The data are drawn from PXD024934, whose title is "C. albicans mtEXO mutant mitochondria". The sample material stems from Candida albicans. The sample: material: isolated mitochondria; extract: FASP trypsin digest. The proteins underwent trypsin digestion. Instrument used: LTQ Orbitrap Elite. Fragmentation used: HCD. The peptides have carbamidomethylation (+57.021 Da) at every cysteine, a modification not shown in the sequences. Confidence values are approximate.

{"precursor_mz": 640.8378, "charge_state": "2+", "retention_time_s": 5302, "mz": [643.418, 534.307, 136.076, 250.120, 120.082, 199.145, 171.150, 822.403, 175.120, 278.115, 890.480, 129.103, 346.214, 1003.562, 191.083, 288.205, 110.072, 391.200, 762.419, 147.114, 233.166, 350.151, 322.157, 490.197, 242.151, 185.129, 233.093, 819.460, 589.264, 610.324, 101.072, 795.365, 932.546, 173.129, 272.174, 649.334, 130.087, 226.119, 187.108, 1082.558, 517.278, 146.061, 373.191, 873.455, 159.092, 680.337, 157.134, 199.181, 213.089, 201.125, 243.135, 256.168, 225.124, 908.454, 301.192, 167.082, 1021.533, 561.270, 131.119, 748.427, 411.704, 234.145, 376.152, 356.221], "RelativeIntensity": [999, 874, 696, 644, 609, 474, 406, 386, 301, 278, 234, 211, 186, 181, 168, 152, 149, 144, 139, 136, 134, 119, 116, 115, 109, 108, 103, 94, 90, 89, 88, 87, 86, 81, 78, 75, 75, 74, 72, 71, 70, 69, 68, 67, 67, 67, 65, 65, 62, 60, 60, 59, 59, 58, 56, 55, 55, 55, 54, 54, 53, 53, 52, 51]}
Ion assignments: 175.120 -> y1 +R, 534.307 -> y4 +PYV, 649.334 -> y5 +D, 762.419 -> y6 +L, 890.480 -> y7 +Q, 1003.562 -> y8 +I, 278.115 -> b2 +NY, 391.200 -> b3 +I, 517.278 -> y4-NH3, 873.455 -> y7-NH3, 373.191 -> b3-H2O, 250.120 -> a2, 376.152 -> int DPY, 101.072 -> Q immonium, 136.076 -> Y immonium
Putative peptide: NYIQLDPYVR (confident, 99%)
Chemical formula: C59H89N15O17 | Calculated monoisotopic mass: 1279.6561 Da | Error: +3.9 ppm | Explained intensity: 37% | Backbone bonds with an ion: 6 of 9 | Protein: CRAL-TRIO domain-containing protein (CAALFM_C603470WA, A0A1D8PQ60) | Position in protein: 597-606 | Observed mass: 1279.661 Da | Residues the ladder does not order: N1-Y2, P7-V9
Probably co-isolated: VVFIPDYNVSK (2+), giving 147.114 -> y1, 199.145 -> b2, 234.145 -> y2, 346.214 -> b3, 610.324 -> y5, 822.403 -> y7, 1082.558 -> y9